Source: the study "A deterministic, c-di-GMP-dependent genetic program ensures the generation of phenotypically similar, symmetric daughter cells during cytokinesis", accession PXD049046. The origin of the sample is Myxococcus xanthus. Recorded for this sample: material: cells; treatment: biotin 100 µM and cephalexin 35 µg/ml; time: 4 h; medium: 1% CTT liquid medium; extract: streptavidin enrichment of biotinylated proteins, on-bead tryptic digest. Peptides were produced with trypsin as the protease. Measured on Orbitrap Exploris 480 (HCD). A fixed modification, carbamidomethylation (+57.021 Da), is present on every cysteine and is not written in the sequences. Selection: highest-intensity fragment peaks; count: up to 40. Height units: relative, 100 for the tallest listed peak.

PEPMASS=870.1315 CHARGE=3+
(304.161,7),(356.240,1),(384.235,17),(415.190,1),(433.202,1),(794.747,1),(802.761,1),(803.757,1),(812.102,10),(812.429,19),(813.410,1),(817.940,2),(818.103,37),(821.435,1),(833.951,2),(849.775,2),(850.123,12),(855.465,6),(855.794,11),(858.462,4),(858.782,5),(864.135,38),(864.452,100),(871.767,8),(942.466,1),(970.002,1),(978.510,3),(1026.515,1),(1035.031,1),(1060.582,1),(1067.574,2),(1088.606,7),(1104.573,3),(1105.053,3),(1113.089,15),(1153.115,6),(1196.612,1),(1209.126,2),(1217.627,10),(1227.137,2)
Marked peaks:
* 864.452 = precursor-17^3
* 864.135 = precursor-18^3
* 384.235 = b3
* 1113.089 = y22^2
* 1217.627 = b24^2
* 304.161 = y2
* 1088.606 = b22^2
* 1153.115 = b23^2
* 978.510 = y19^2
* 1104.573 = y22-17^2
* 1209.126 = b24-17^2
* 833.951 = b17^2
* 433.202 = y3
* 415.190 = y3-18
* 942.466 = y8
* 970.002 = y19-17^2
* 1060.582 = b11
* 356.240 = a3
Sequence: LNRPATPAAPAQPAGPRPNAAREER, 0.85
Molecular formula: C110H182N40O34
Precursor error: -0.6 ppm
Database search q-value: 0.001
Taxon: Myxococcus xanthus
Termini: one end was not made by the enzyme
Residues the ladder does not order: L1-R3, P4-T6, P7-A11, Q12-R17, P18-R22